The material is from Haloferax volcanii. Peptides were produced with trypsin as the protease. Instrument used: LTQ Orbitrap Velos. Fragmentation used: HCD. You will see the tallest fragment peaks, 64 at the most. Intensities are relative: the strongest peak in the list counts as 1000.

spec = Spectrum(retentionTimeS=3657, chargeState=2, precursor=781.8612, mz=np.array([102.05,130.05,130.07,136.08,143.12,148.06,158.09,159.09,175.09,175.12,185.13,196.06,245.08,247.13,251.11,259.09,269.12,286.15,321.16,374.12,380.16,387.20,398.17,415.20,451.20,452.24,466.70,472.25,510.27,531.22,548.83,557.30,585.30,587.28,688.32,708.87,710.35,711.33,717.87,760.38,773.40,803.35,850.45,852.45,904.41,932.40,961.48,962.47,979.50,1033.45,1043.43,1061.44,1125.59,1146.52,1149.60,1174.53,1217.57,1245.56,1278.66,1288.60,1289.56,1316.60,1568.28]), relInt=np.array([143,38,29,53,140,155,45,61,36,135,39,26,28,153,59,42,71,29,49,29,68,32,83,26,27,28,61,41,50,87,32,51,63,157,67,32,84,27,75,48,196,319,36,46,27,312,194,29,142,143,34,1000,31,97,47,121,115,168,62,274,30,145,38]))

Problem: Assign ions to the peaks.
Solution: 148.06 y1, 247.13 y2, 760.38 y7, 472.25 b4, 587.28 b5, 688.32 b6, 803.35 b7, 932.40 b8, 466.70 b8++, 1061.44 b9, 531.22 b9++, 1174.53 b10, 1245.56 b11, 1316.60 b12, 130.05 y1-H2O, 1043.43 b9-H2O, 1033.45 a9, 1146.52 a10, 1217.57 a11, 1288.60 a12, 185.13 LA internal, 245.08 DE internal, 259.09 EE internal, 374.12 DEE internal, 102.05 imm. E

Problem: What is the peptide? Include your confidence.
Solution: SRDIDTDEELAAVE
Estimated confidence: 0.99

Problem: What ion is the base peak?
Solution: That peak, m/z 1061.44, is b9: the first 9 residues (SRDIDTDEE), charge 1+.

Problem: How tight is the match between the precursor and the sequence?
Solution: We calculate m/z 781.8627, so the error is -1.9 ppm.

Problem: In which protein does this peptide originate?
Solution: NUDIX domain-containing protein (JK351_12485, A0A8T5C3S2), residues 93 to 106.

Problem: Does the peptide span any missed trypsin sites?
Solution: n = 1; after R2.